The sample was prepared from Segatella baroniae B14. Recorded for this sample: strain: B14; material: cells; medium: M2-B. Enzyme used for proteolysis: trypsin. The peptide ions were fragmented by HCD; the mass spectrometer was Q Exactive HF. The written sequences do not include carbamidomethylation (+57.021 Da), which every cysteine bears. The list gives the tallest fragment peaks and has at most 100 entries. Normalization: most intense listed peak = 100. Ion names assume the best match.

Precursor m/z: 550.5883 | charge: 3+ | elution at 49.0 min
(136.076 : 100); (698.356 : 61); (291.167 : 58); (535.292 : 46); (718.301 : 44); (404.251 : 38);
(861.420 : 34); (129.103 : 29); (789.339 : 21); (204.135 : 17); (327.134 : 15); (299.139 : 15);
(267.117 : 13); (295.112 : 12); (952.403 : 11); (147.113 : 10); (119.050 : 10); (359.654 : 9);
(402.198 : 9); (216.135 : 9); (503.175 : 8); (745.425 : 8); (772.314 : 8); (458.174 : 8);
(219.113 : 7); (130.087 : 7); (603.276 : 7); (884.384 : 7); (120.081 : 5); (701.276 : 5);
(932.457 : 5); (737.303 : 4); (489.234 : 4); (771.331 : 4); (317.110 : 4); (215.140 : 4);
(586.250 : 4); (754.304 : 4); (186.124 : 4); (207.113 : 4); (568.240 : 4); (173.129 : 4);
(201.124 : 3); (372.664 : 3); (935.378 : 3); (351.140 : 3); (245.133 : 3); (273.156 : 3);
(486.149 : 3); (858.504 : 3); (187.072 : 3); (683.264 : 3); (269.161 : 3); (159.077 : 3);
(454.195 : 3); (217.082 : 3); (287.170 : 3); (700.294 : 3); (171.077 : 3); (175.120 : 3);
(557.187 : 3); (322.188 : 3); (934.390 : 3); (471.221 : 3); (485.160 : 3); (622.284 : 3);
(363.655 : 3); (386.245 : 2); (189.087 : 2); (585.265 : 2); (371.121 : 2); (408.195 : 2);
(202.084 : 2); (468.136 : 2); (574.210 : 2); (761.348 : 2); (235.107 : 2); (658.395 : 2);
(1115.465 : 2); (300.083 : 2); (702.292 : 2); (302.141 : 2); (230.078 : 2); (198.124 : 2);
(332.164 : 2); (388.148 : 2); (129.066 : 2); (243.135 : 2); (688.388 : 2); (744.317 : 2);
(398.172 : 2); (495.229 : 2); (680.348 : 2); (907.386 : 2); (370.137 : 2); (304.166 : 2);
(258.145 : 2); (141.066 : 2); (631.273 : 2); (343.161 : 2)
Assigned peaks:
ion	m/z
y_1	147.113
y_2	204.135
y_3	291.167
y_4	404.251
y_5	535.292
y_6	698.356
y_7	861.420
y_8	932.457
b_2	216.135
b_3	287.170
b_4	402.198
b_5	489.234
b_6	603.276
b_6²⁺	302.141
b_7	718.301
b_7²⁺	359.654
b_8	789.339
b_9	952.403
b_10	1115.465
y_1-H2O	129.103
y_1-NH3	130.087
y_2-H2O	186.124
y_3-H2O	273.156
y_4-H2O	386.245
y_6-H2O	680.348
b_2-H2O	198.124
b_3-H2O	269.161
b_5-H2O	471.221
b_6-H2O	585.265
b_6-NH3	586.250
b_7-H2O	700.294
b_7-NH3	701.276
b_7-NH3²⁺	351.140
b_8-H2O	771.331
b_8-NH3	772.314
b_9-H2O	934.390
b_9-NH3	935.378
a_8	761.348
internal-AD-CO	159.077
internal-IS-CO	173.129
internal-AD	187.072
internal-IS	201.124
internal-SN	202.084
internal-AY-CO	207.113
internal-ND	230.078
internal-AY	235.107
internal-MI	245.133
internal-ISG	258.145
internal-YM-CO	267.117
internal-YM	295.112
internal-YY-CO	299.139
internal-DSN	317.110
internal-YY	327.134
internal-MIS	332.164
internal-ADSN	388.148
internal-AYY	398.172
internal-YMI	408.195
internal-YYM	458.174
internal-YMIS	495.229
Imm-Y	136.076
Candidates:
* SKADSNDAYYMISGK 99%
PTMs: none
Theoretical neutral mass: 1648.7403 Da
Share of listed intensity explained: 84%
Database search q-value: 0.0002
Organism: Segatella baroniae
Observed mass: 1648.743 Da
Order not fixed by the main ion series: S1-K2